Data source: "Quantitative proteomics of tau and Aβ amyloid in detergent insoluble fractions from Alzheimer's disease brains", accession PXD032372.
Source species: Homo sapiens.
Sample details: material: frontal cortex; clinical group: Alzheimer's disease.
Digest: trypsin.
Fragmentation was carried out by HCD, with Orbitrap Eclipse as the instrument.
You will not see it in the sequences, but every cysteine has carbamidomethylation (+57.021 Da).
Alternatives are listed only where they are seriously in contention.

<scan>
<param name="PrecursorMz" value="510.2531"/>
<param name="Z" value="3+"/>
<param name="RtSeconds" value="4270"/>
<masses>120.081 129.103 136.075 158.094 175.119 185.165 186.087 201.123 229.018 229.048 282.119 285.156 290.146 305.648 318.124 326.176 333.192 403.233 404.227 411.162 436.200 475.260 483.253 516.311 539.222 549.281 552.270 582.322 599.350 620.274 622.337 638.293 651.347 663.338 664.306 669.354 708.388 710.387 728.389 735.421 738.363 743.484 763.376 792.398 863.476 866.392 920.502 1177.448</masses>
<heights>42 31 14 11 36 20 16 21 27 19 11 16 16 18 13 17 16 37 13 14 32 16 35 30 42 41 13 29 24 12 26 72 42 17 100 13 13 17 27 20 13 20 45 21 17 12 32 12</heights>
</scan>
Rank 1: SGHEQVVEM[+15.9949]LLDR
Estimated probability: 99%
Mods: oxidation on M9
Source protein: Ankyrin-3 (ANK3, Q12955)
Protein's organism: Homo sapiens
Measured neutral mass: 1527.737 Da
Order taken from the database: S1-H3
Peaks accounted for:
175.119  y1
290.146  y2
403.233  y3
516.311  y4
663.338  y5
792.398  y6
282.119  b3
411.162  b4
539.222  b5
638.293  b6
866.392  b8
158.094  y1-NH3
599.350  y5-CH4SO
620.274  b6-H2O
Probable second peptide in the scan: VPTANVSVVDLTCR (3+, m/z 510.94): y3 436.200, y4 549.281, b6 582.322, y5 664.306, b7 669.354, y6 763.376